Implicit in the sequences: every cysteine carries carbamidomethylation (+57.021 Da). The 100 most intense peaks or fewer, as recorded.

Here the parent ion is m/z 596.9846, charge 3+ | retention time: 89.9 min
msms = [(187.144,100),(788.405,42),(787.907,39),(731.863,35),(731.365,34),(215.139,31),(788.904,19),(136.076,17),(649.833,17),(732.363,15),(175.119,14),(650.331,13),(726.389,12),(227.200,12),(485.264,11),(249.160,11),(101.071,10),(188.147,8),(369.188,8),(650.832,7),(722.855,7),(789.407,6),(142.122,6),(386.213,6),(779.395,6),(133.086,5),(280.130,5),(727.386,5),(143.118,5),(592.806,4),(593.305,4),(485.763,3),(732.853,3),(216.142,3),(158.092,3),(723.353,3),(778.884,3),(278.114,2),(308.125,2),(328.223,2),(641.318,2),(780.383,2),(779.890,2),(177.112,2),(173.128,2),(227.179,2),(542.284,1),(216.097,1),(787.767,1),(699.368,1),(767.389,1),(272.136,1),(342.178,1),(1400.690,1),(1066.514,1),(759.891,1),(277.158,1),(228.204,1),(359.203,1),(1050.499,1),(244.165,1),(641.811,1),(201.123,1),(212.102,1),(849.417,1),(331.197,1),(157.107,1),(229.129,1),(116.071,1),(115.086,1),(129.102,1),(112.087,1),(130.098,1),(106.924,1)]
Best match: TIIYNTNSRPSGVPNR
Certainty: confident
Formula: C76H125N25O25; Monoisotopic mass: 1787.9278 Da; Precursor mass error: +2.3 ppm; Intensity explained: 84%; Precursor neutral mass: 1787.932 Da
Assignments:
ion	m/z
imm R-17	112.09
imm Y	136.08
y1-18	157.11
y1-17	158.09
y1	175.12
a2	187.14
a2 iso1	188.15
internal PN	212.10
b2	215.14
internal NT	216.10
b2 iso1	216.14
y2-17	272.14
internal YN	278.11
b3	328.22
y3-17	369.19
y3	386.21
y9^2+	485.26
y9^2+ iso1	485.76
y10^2+	542.28
y11^2+	592.81
y11^2+ iso1	593.31
y12-17^2+	641.32
y12^2+	649.83
y12^2+ iso1	650.33
y12^2+ iso2	650.83
y13-17^2+	722.86
y13-17^2+ iso1	723.35
y7	726.39
y7 iso1	727.39
y13^2+	731.37
y13^2+ iso1	731.86
y13^2+ iso2	732.36
y14-17^2+	779.40
y14-17^2+ iso1	779.89
y14^2+	787.91
y14^2+ iso1	788.41
y14^2+ iso2	788.90
y14^2+ iso3	789.41

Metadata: Taxonomy: Canis lupus familiaris. Serum from healthy and Leishmania-infected dogs was pooled and processed by enrichment and fractionation to build a DDA spectral library for later SWATH-MS. Recorded for this sample: material: serum; extract: SCX elution 100 mM NH4HCO3. Protease for the digest: trypsin. Acquisition was done on Q Exactive.